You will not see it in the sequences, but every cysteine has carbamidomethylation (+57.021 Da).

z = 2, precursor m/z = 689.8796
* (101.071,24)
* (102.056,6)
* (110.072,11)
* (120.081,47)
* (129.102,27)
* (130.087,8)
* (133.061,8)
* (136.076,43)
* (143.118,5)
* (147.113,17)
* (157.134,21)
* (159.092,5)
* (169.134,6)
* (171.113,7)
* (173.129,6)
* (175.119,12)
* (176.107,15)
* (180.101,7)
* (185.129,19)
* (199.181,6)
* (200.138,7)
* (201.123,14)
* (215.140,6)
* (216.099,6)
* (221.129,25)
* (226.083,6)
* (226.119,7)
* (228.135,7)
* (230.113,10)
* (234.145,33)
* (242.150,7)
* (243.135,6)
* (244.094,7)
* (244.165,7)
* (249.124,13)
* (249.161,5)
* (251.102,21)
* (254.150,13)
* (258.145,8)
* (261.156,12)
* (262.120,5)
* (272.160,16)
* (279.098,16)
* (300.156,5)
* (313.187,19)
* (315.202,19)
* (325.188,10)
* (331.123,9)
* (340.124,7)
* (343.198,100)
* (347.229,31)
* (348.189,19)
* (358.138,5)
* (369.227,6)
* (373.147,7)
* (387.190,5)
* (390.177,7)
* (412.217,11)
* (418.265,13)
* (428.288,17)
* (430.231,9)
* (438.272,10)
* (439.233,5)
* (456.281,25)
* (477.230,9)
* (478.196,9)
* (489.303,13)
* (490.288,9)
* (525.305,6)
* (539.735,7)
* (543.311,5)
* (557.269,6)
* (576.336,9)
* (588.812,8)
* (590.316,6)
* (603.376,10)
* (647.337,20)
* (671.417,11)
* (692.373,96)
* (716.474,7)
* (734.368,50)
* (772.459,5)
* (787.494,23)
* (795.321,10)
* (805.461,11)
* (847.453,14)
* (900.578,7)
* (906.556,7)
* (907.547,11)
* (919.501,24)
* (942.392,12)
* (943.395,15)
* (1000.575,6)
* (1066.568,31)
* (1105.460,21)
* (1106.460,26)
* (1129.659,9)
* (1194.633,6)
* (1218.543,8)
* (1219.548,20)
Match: ALQFNIPGVTYR
ID confidence: 99%
PTMs: none
Elemental formula: C64H99N17O17
Precursor mass error: +3.0 ppm
Matched intensity: 28%
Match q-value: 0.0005
Source protein: NEDD8-activating enzyme E1 catalytic subunit (PSYICH_LOCUS7279, A0A9P0CU46)
Protein positions: 261-272
Taxon: Psylliodes chrysocephalus
Neutral mass: 1377.745 Da
Ions assigned: 692.373 = y6, 120.081 = F immonium, 136.076 = Y immonium, 1066.568 = y9, 919.501 = y8, 101.071 = Q immonium, 157.134 = a2, 185.129 = b2, 313.187 = b3, 254.150 = internal-PGV, 175.119 = y1, 805.461 = y7, 325.188 = internal-NIP, 258.145 = internal-GVT, 588.812 = y10-H2O(2+), 390.177 = internal-QFN, 557.269 = b5-NH3, 1194.633 = y10, 439.233 = y3

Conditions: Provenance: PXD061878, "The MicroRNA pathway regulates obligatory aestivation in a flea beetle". The sample comes from Psylliodes chrysocephalus. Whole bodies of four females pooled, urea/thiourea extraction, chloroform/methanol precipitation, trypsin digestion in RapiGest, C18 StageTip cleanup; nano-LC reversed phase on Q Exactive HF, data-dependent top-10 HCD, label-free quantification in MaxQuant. Sample details: material: whole body, adult females (pool of 4). Enzymatic digestion was performed using trypsin. Acquired with HCD fragmentation.